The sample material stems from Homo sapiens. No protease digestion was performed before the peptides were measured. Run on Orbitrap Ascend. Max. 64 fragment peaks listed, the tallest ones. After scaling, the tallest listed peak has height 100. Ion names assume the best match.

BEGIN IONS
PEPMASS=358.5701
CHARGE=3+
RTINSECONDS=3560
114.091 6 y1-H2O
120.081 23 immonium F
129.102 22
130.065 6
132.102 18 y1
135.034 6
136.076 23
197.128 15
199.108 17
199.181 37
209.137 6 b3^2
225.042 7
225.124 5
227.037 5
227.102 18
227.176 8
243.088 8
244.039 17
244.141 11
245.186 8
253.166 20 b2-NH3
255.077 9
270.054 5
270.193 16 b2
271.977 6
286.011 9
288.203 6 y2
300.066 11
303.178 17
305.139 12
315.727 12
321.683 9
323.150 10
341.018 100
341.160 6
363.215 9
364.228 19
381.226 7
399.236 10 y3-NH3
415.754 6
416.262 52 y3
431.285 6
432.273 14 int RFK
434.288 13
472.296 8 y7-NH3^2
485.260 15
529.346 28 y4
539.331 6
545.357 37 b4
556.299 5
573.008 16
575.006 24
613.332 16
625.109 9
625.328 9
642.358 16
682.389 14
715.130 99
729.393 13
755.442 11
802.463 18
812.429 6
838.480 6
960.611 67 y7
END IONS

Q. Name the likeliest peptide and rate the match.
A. IRFKIQRL
Estimated confidence: 0.99

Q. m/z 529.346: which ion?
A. m/z 529.346 is y4: the last 4 residues (IQRL), charge 1+.

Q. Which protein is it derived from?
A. F-box only protein 46 (FBXO46, Q6PJ61), residues 459 to 466.

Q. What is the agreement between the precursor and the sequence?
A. Referenced to the computed m/z of 358.5696, the error is +1.4 ppm.